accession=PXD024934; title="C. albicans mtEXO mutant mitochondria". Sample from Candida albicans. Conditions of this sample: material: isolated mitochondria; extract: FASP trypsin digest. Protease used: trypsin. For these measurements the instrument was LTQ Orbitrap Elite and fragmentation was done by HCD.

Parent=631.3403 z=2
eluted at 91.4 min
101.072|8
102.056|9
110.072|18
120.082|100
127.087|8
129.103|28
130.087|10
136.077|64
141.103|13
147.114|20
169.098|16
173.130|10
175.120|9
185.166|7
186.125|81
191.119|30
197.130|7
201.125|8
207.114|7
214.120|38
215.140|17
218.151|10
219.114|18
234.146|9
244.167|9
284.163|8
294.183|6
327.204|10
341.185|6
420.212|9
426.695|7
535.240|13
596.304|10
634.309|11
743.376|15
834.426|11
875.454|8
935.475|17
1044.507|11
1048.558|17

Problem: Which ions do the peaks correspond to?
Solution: 186.125 [a2] | 214.120 [b2] | 129.103 [y1-H2O] | 147.114 [y1] | 1048.558 [y10] | 935.475 [y9] | 535.240 [y5] | 634.309 [y6] | 834.426 [y8] | 130.087 [y1-NH3] | 327.204 [b3] | 218.151 [y2] | 420.212 [y4] | 201.125 [y2-NH3]

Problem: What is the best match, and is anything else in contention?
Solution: NVLTSIVDSDAK
Match probability: 99%

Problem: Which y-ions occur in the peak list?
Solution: y1, y2, y4, y5, y6, y8, y9 and y10.

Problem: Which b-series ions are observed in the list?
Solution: b2 and b3.